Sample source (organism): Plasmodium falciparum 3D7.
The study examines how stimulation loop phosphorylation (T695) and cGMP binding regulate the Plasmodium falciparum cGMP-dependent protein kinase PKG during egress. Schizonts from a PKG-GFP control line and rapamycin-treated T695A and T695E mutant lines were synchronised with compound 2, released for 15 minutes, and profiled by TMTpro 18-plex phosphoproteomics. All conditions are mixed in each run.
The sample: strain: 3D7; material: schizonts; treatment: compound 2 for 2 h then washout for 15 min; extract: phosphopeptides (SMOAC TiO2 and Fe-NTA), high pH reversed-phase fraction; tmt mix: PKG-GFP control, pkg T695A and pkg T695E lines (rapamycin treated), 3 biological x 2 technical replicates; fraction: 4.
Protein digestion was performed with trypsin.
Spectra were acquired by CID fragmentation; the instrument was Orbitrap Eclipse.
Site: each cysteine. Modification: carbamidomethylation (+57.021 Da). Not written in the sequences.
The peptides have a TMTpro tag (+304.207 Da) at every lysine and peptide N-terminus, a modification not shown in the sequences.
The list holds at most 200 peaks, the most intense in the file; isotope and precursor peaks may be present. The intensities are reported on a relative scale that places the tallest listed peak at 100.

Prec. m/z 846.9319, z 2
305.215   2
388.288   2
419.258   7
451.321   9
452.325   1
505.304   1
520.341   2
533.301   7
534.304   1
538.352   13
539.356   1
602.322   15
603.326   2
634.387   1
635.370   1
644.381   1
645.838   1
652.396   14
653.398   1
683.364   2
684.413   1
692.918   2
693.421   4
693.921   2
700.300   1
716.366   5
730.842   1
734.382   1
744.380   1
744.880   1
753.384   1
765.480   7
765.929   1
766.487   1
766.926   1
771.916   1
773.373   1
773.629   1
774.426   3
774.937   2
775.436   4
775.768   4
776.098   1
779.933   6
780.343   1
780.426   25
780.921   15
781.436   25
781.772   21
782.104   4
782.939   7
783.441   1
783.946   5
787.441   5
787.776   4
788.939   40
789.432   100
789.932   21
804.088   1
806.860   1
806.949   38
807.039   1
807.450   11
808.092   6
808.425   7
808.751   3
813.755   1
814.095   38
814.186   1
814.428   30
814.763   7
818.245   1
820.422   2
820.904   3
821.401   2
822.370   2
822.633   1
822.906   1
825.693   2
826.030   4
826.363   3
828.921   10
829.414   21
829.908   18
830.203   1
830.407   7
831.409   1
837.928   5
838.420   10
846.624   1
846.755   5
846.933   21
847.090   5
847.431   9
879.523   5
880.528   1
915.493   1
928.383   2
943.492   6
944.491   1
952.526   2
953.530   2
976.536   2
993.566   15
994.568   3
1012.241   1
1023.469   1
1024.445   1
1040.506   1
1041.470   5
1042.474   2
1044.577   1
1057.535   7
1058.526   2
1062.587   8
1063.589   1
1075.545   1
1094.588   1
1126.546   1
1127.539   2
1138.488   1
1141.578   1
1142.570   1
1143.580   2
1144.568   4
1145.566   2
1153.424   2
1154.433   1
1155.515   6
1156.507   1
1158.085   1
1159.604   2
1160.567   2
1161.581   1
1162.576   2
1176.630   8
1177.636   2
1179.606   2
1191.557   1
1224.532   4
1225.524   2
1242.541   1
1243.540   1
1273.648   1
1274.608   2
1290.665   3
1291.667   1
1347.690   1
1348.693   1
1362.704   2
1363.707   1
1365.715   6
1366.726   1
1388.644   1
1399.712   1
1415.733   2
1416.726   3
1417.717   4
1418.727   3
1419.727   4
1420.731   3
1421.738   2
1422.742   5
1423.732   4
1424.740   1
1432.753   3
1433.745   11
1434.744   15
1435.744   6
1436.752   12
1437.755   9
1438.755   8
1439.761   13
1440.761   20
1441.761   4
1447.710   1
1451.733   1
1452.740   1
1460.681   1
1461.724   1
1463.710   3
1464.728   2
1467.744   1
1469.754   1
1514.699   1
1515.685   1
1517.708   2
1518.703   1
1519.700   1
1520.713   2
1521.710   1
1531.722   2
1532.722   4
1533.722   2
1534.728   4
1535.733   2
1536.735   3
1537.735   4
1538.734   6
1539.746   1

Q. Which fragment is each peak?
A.
y1 +K 451.321
y2 +S 538.352
y3 +N 652.396
y4 +L 765.480
y5 +N 879.523
y6 +N 993.566
y7 +S(+79.97) 1160.567
y8 +N 1274.608
b1 +N 419.258
b2 +N 533.301
b3 +S(+79.97) 700.300
b5 +NN 928.383
b6 +L 1041.470
b7 +N 1155.515
b8 +S 1242.541
y2-H2O 520.341
y3-H2O 634.387
y3-NH3 635.370
y6-NH3 976.536
y7-H3PO4 1062.587
y8-H3PO4 1176.630
b3-H3PO4 602.322
b4-H3PO4 716.366
b6-H3PO4 943.492
b6-H2O 1023.469
b6-NH3 1024.445
b7-H3PO4 1057.535
b7-NH3 1138.488
b8-H3PO4 1144.568
b8-H2O 1224.532
a2 505.304
prec-H2O^2+ 837.928
prec-NH3^2+ 838.420
prec^2+ 846.933
tag ion 305.215
y1 iso1 452.325
b2 iso1 534.304
y2 iso1 539.356
b3-H3PO4 iso1 603.326
y3 iso1 653.398
y4 iso1 766.487
prec^2+ iso1 847.431
y5 iso1 880.528
b6-H3PO4 iso1 944.491
y6 iso1 994.568
b6 iso1 1042.474
y7-H3PO4 iso1 1063.589
b8-H3PO4 iso1 1145.566
y8-H3PO4 iso1 1177.636
b8 iso1 1243.540

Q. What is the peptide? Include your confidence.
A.
#1 NNS(+79.97)NNLNSK (99%)

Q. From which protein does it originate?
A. Rhoptry protein (PF3D7_1466900, Q8IKG8), residues 1214 to 1222.